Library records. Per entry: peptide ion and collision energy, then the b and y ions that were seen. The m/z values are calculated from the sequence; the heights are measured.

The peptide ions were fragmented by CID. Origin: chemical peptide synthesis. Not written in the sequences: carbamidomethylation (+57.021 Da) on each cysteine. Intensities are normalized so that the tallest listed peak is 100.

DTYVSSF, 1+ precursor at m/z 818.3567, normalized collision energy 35
253.118 2 y2
340.150 3 y3
380.145 40 b3
439.219 15 y4
479.214 100 b4
566.246 55 b5
602.282 15 y5
653.278 69 b6

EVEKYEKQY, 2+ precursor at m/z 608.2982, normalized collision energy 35
182.081 6 y1
229.118 6 b2
243.632 17 b4^2+
310.140 28 y2
358.161 6 b3
429.721 17 y6^2+
438.235 33 y3
453.732 11 b7^2+
486.256 11 b4
494.243 28 y7^2+
517.761 100 b8^2+
543.777 33 y8^2+
567.277 17 y4
649.319 11 b5
730.341 44 y5
778.362 28 b6
858.436 33 y6
906.457 78 b7
987.478 28 y7
1034.515 6 b8

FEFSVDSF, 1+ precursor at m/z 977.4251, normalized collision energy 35
277.118 8 b2
368.145 2 y3
424.187 33 b3
467.214 3 y4
511.219 17 b4
554.246 15 y5
610.287 46 b5
701.314 50 y6
725.314 66 b6
812.346 100 b7
830.357 14 y7

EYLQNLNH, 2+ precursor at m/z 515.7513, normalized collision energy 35
156.077 1 y1
270.120 15 y2
293.113 9 b2
313.156 7 y5^2+
369.698 32 y6^2+
383.204 22 y3
406.197 4 b3
451.230 2 y7^2+
497.247 100 y4
534.256 2 b4
625.305 45 y5
648.299 1 b5
738.389 20 y6
761.383 1 b6